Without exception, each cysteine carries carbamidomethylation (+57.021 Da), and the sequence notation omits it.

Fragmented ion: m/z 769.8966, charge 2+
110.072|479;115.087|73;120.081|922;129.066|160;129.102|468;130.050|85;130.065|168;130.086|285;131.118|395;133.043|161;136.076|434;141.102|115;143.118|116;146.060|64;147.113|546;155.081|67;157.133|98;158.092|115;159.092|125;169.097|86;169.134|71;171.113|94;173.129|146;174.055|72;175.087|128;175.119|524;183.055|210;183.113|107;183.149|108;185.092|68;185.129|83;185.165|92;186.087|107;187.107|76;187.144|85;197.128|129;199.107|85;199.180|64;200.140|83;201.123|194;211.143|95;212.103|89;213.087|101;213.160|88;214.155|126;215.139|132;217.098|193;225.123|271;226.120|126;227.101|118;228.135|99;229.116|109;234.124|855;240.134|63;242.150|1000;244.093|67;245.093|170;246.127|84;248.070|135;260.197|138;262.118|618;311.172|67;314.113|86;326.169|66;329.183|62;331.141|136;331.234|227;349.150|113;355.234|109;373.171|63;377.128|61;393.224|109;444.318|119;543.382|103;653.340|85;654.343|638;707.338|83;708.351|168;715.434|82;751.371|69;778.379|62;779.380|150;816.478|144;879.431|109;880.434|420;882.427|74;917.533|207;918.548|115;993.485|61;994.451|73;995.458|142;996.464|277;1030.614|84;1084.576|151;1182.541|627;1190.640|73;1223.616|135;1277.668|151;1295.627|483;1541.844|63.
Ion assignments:
147.113 → y1
260.197 → y2
331.234 → y3
444.318 → y4
543.382 → y5
715.434 → y7
816.478 → y8
917.533 → y9
1030.614 → y10
1190.640 → y11
1277.668 → y12
262.118 → b2
349.150 → b3
129.102 → y1-H2O
130.086 → y1-NH3
245.093 → b2-NH3
331.141 → b3-H2O
234.124 → a2
373.171 → int. TGDV
120.081 → immonium F
133.043 → immonium C(cam)
Best candidate: NFSCLTTGDVIAIK
Certainty: 99%
Modifications: only the fixed ones; Elemental formula: C67H111N17O22S; Matched intensity: 31%; Precursor neutral mass: 1537.779 Da

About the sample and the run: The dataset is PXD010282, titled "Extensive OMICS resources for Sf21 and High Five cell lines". Species in the dataset: Spodoptera frugiperda and Trichoplusia ni. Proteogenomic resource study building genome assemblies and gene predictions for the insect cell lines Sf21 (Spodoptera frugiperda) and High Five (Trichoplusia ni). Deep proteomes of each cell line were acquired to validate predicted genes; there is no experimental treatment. Conditions of this sample: strain: Sf21; material: cells; extract: tryptic peptides, high pH reversed-phase prefractionated; method: MaxQuant Andromeda peak list, HCD FTMS. Digestion was done with trypsin. Fragment m/z values are singly charged equivalents where a charge could be assigned, and as recorded otherwise.